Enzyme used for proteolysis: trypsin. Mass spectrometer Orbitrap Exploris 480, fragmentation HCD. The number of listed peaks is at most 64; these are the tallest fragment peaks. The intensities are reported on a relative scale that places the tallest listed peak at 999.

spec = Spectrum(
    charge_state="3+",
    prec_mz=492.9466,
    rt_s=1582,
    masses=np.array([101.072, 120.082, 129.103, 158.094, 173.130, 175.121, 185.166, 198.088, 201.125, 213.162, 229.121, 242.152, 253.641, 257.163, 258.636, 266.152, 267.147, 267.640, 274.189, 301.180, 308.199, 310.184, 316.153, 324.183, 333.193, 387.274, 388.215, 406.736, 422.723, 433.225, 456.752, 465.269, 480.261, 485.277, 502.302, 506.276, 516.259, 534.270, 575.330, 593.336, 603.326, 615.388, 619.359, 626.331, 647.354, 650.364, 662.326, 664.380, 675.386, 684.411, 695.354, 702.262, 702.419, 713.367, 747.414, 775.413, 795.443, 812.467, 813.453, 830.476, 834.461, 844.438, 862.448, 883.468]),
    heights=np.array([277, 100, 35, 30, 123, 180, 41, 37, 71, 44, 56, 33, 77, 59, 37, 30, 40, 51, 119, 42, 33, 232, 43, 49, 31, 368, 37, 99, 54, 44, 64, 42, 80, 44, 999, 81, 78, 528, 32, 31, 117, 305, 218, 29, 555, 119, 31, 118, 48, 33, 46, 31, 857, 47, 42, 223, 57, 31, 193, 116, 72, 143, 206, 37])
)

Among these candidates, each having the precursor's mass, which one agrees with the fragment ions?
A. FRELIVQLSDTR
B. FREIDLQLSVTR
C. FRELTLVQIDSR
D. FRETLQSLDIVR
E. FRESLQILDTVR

D - FRETLQSLDIVR. b and y ions matched in the spectrum: 2 for A, 2 for B, 5 for C, 16 for D and 3 for E.

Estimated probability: 99%
Peak assignments: 101.072: imm Q | 120.082: imm F | 158.094: y1-NH3 | 173.130: int(SL-CO) | 175.121: y1 | 185.166: int(IV-CO) | 201.125: int(SL) | 213.162: int(IV) | 229.121: int(LD) | 242.152: int(LQ) | 257.163: y2-NH3 | 258.636: b4-H2O^2 | 267.640: b4^2 | 274.189: y2 | 308.199: y5^2 | 316.153: int(SLD) | 324.183: b5^2 | 387.274: y3 | 388.215: b6^2 | 406.736: y7-H2O^2 | 422.723: b7-H2O^2 | 433.225: b3 | 485.277: y4-NH3 | 502.302: y4 | 506.276: a4 | 516.259: b4-H2O | 534.270: b4 | 615.388: y5 | 619.359: a5 | 647.354: b5 | 684.411: y6-H2O | 702.419: y6 | 775.413: b6 | 812.467: y7-H2O | 813.453: y7-NH3 | 830.476: y7 | 844.438: b7-H2O | 862.448: b7